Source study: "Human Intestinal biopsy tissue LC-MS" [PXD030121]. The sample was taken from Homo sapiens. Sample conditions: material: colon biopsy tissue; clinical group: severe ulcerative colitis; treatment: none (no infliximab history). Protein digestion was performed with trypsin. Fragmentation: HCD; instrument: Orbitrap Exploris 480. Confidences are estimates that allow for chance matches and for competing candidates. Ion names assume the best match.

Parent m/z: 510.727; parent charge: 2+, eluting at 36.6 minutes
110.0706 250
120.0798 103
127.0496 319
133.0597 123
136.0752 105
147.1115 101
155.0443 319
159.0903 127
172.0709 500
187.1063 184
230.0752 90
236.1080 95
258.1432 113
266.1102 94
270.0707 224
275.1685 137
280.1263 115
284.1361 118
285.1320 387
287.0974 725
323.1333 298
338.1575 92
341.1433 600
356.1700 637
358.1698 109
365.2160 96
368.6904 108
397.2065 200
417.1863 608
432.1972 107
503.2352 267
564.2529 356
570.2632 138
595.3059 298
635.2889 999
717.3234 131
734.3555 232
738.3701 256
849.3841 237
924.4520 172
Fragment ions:
immonium H: 110.0706
immonium F: 120.0798
y1: 133.0597
b2-NH3: 155.0443
b2: 172.0709
int ND: 230.0752
b3-NH3: 270.0707
y2: 280.1263
int FH: 285.1320
b3: 287.0974
int AFH: 356.1700
y3: 417.1863
int FHF: 432.1972
int AFHF: 503.2352
y4: 564.2529
y5: 635.2889
y6-NH3: 717.3234
y6: 734.3555
y7: 849.3841
Candidate peptides: {"GNDVAFHFN": "99%"}
PTMs: none; Theoretical neutral mass: 1019.4461 Da; Bonds covered: 7 of 8; Taxon: Homo sapiens; Termini: one end was not made by the enzyme; Residues whose order the peaks leave open: G1-N2